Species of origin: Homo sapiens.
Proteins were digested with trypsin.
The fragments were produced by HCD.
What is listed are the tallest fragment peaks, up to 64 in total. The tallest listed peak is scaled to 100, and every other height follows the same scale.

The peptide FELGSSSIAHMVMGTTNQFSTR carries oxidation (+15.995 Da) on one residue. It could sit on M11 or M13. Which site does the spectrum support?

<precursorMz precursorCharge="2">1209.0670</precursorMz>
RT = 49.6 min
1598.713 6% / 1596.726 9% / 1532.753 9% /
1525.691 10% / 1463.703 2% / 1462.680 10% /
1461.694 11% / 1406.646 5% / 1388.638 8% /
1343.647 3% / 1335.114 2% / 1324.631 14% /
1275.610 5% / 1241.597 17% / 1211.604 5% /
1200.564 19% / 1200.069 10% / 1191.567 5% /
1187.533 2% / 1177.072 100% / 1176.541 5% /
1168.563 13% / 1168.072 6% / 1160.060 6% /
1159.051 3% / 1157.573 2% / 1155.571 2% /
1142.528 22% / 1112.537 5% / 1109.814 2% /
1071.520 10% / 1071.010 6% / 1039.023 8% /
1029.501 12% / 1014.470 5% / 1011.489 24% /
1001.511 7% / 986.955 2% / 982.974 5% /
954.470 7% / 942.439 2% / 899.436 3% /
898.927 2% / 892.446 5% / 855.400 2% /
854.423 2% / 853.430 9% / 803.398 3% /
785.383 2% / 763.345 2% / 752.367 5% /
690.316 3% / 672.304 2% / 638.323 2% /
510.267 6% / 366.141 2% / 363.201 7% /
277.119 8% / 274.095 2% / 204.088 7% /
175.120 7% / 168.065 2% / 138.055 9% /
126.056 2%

b11 at 1176.541 and b12 at 1275.610 will fit M11 but will not fit M13. The peptide is FELGSSSIAHM[+15.9949]VMGTTNQFSTR, with the modification on M11.

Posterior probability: 99%
Fragment assignments:
* 175.120 = y1
* 363.201 = y3
* 510.267 = y4
* 638.323 = y5
* 752.367 = y6
* 954.470 = y8
* 1011.489 = y9
* 1142.528 = y10
* 1241.597 = y11
* 1388.638 = y12
* 1525.691 = y13
* 763.345 = y13++
* 1596.726 = y14
* 855.400 = y15++
* 898.927 = y16++
* 942.439 = y17++
* 1014.470 = y19++
* 1071.010 = y20++
* 277.119 = b2
* 892.446 = b9
* 1029.501 = b10
* 1176.541 = b11
* 1275.610 = b12
* 1406.646 = b13
* 1324.631 = y12-CH4SO
* 1461.694 = y13-CH4SO
* 690.316 = b7-H2O
* 803.398 = b8-H2O
* 1112.537 = b11-CH4SO
* 1211.604 = b12-CH4SO
* 1001.511 = a10
* 1177.072 = prec-CH4SO++
* 1200.069 = prec-H2O++
* 1200.564 = prec-NH3++
* 899.436 = y16++ isotope
* 1071.520 = y20++ isotope